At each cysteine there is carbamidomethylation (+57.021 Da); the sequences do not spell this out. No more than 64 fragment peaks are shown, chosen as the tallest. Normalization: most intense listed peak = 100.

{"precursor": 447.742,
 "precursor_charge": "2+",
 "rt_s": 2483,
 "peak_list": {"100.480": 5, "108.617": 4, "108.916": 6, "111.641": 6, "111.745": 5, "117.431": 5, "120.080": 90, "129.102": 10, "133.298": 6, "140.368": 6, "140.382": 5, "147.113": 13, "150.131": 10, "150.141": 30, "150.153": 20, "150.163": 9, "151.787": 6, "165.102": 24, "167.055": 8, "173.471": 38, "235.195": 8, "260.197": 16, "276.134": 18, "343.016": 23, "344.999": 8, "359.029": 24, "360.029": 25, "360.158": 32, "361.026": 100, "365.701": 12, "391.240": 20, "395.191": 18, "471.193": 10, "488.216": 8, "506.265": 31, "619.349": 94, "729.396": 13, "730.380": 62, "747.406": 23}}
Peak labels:
619.349,y5
120.080,Imm-F
730.380,y6-NH3
360.158,int IDM
506.265,y4
747.406,y6
391.240,y3
276.134,b2
260.197,y2
729.396,y6-H2O
147.113,y1
129.102,y1-H2O
488.216,int QIDM
Best match: FQIDMIK, firm, 99%
Chemical formula: C41H67N9O11S | Calculated mass: 893.4681 Da | Matched intensity: 50% | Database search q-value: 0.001 | Source protein: Inosine-5'-monophosphate dehydrogenase (gua1, B6K0A5) | Neutral mass: 893.469 Da

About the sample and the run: Taxon: Schizosaccharomyces japonicus. Enzyme: trypsin. Setup: Orbitrap Fusion, HCD.